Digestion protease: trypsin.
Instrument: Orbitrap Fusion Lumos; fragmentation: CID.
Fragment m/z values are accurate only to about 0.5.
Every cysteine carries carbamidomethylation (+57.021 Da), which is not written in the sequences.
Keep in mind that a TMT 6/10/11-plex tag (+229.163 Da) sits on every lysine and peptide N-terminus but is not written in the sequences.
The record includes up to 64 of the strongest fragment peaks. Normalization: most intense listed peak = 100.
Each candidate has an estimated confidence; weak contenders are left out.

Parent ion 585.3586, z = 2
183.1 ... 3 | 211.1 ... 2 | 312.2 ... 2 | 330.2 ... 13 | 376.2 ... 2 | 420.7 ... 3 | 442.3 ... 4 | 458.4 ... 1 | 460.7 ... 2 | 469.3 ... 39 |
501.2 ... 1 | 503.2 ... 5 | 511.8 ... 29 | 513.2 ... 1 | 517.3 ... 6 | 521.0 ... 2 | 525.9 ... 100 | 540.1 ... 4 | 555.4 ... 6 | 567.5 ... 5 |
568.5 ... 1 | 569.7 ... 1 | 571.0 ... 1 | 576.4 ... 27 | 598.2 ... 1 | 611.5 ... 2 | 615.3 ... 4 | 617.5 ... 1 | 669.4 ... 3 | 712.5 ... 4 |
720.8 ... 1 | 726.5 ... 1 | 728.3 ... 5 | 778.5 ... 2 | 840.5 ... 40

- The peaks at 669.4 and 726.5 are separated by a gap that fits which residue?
  The gap comes to 57.1. The residue that fits is glycine (G), residue mass 57.0.

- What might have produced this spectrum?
  - LVINGNPIT (near certain, 99%)

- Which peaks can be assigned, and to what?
  330.2  y3
615.3  y6
728.3  y7
442.3  b2
555.4  b3
669.4  b4
726.5  b5
840.5  b6
576.4  parent-H2O++